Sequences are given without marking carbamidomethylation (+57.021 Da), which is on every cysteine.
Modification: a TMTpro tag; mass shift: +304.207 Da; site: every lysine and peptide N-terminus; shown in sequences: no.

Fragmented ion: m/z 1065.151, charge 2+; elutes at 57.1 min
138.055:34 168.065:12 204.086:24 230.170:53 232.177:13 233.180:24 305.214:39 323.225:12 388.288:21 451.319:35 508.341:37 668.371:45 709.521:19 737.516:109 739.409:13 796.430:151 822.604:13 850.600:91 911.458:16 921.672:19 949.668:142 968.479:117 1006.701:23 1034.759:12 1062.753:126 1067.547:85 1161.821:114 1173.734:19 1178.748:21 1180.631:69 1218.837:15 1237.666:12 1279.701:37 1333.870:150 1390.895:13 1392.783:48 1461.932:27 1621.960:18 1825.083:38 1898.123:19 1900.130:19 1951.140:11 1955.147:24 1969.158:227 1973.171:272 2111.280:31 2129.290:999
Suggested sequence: KLVIVGDGACGK (almost certain)
Modified residues: only the fixed ones
Order taken from the database: none
Marked peaks: {"cleaved tag": 305.214, "y1": 451.319, "y2": 508.341, "y3": 668.371, "a1": 709.521, "b1": 737.516, "y4": 739.409, "y5": 796.430, "a2": 822.604, "b2": 850.600, "y6": 911.458, "a3": 921.672, "b3": 949.668, "y7": 968.479, "a4": 1034.759, "b4": 1062.753, "y8": 1067.547, "b5": 1161.821, "y9": 1180.631, "b6": 1218.837, "y10": 1279.701, "b7": 1333.870, "b8": 1390.895, "y11": 1392.783, "b9": 1461.932, "b10": 1621.960, "p": 2129.290}

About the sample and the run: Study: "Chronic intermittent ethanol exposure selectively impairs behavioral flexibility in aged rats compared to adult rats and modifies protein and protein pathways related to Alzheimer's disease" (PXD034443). Sample organism: Rattus norvegicus. Recorded for this sample: material: hippocampus; time: young adult (8 weeks old at start); tmt mix: ethanol gavage and water gavage rats; fraction: 18. The digesting enzyme was trypsin. The instrument used was Q Exactive HF.